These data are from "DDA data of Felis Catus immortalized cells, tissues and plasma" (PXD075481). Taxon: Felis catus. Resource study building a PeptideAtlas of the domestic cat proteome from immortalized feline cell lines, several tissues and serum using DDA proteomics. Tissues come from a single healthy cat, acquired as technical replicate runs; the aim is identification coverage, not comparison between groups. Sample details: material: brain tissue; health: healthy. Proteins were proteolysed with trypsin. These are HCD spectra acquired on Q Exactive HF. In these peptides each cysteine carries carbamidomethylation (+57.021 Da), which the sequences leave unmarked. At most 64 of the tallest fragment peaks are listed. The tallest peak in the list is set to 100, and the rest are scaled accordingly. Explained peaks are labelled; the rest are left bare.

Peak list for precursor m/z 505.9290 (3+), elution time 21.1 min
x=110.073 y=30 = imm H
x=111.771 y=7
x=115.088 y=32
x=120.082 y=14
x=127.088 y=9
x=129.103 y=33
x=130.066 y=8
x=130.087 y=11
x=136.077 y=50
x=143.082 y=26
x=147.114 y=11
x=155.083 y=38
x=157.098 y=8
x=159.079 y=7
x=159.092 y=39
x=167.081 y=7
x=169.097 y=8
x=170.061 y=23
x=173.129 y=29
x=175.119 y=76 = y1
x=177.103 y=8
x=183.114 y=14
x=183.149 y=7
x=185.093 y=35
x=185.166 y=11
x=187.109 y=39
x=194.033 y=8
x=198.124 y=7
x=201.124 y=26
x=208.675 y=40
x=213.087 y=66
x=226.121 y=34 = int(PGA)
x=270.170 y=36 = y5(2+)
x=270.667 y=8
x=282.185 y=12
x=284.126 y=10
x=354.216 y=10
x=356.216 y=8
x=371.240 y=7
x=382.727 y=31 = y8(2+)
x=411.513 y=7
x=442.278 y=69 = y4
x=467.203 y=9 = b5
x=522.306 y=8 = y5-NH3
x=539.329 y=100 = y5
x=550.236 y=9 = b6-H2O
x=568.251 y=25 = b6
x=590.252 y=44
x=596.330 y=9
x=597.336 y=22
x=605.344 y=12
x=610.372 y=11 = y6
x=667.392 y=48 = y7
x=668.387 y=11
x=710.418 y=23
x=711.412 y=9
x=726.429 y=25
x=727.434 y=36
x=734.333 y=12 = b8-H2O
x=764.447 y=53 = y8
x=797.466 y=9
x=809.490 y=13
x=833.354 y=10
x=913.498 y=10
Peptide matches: {"GSHGQTPSPGAPPLGR": 0.99}
Chemical formula: C64H102N22O21; Share of listed intensity explained: 38%; Bond coverage: 8 of 15; Organism: Felis catus; Measured neutral mass: 1514.765 Da; Order not fixed by the main ion series: G1-Q5, P7-S8, P13-G15